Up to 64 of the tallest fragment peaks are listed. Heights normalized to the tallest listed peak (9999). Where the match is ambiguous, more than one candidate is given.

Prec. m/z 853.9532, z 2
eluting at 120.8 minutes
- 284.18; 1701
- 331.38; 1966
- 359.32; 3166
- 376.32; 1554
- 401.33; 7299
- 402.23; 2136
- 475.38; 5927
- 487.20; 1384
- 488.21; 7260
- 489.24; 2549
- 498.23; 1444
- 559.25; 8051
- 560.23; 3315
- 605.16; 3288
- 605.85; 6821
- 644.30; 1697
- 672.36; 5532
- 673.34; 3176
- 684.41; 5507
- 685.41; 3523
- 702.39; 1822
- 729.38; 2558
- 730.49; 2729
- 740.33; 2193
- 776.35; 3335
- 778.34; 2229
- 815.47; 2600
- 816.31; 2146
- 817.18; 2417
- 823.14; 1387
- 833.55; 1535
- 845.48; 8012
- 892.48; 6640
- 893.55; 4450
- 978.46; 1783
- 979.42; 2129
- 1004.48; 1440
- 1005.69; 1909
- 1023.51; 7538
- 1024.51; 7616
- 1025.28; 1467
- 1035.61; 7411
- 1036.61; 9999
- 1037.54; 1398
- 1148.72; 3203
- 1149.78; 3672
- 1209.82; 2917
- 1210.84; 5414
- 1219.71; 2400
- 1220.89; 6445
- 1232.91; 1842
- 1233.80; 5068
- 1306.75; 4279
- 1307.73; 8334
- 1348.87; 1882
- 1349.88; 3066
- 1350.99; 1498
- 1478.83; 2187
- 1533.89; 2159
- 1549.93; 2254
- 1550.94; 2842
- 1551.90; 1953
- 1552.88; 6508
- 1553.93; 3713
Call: [TMT6plex]-EEAIGYMPADLIR
Certainty: 99%
Molecular formula: C73[13C]4H124N17[15N]O23S
Monoisotopic mass: 1705.8912 Da
Precursor error: +0.4 ppm
Bond coverage: 8 of 12
From protein: Phosphoglucomutase (PAPYR_2084, A0ABQ8UQT0)
Position in protein: 409-421
Protein's organism: Paratrimastix pyriformis
Neutral mass: 1705.892 Da
Order not fixed by the main ion series: P8-D10, L11-R13
Peak labels:
559.25 → b3
1023.51 → b7
1035.61 → y9
401.33 → y3
488.21 → b2
892.48 → b6
672.36 → b4
684.41 → y6
893.55 → b6 iso1
1306.75 → b10
560.23 → b3 iso1
1148.72 → y10
673.34 → b4 iso1
359.32 → b1
815.47 → y7
729.38 → b5
489.24 → b2 iso1
1219.71 → y11
402.23 → y3 iso1
331.38 → a1
1348.87 → y12
978.46 → y8
644.30 → a4
498.23 → y4-18

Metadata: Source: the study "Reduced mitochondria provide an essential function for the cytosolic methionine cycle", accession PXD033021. Material from Paratrimastix pyriformis was analysed. Proteins were digested with trypsin. Instrument: Orbitrap Fusion, CID. Fragment m/z values are accurate only to about 0.5.